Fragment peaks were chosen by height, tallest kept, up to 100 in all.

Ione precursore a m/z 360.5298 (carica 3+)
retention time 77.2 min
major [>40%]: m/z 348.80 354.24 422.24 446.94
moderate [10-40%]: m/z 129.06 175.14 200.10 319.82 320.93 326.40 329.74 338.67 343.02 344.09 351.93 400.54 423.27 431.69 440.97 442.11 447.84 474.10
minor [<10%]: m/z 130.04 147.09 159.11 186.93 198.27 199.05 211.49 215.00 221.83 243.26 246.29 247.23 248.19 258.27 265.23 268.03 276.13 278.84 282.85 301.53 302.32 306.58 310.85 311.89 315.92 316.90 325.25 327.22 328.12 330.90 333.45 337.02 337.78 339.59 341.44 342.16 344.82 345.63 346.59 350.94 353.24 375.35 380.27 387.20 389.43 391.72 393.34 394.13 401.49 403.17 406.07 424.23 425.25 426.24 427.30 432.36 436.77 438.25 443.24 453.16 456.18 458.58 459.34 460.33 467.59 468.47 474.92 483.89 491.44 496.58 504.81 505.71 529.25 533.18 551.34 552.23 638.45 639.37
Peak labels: 147.09 is y1; 422.24 is y3; 551.34 is y4; 319.82 is y5^2+; 440.97 is y7^2+; 200.10 is b2; 529.25 is b5; 329.74 is b6^2+; 129.06 is y1-H2O; 310.85 is y5-H2O^2+; 423.27 is y3 M+1; 552.23 is y4 M+1
Top candidate: AKLESEFQK (99%)
Modifications: none
Elemental formula: C48H78N12O16
Monoisotopic mass: 1078.5659 Da
Matched intensity: 21%
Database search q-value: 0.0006
Protein: V-type proton ATPase subunit G (KIW84_061941, A0A9D4W3V5)
Precursor neutral mass: 1078.568 Da

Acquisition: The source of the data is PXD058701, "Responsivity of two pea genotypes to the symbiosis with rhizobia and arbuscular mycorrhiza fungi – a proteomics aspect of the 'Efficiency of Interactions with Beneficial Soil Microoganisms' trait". Source species: Lathyrus oleraceus. The enzyme used for digestion was trypsin. Spectra were acquired by CID fragmentation; the instrument was LTQ Orbitrap. Fragments were measured at unit resolution, so match them within 0.5 m/z.